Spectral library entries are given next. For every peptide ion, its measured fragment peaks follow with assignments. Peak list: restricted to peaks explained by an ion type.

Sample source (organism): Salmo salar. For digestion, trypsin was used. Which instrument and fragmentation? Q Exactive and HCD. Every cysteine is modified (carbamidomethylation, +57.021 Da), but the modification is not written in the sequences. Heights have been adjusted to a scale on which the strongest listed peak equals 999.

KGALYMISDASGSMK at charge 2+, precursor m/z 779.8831
mass=129.102, height=999 y1-H2O
mass=1026.456, height=777 y10
mass=782.334, height=584 y8
mass=509.238, height=552 y5
mass=1189.519, height=550 y11
mass=342.250, height=549 a4
mass=895.414, height=496 y9
mass=580.277, height=485 y6
mass=370.245, height=452 b4
mass=422.208, height=411 y4
mass=147.113, height=387 y1
mass=278.153, height=247 y2
mass=664.354, height=218 b6
mass=505.312, height=214 a5
mass=777.439, height=210 b7
mass=1281.600, height=187 b13
mass=695.301, height=186 y7
mass=136.076, height=183 imm(Y)
mass=1430.675, height=182 y14
mass=242.151, height=169 int(GAL)
mass=240.133, height=166 b3-NH3
mass=130.086, height=152 y1-NH3
mass=257.160, height=152 b3
mass=533.304, height=136 b5
How sure: 0.99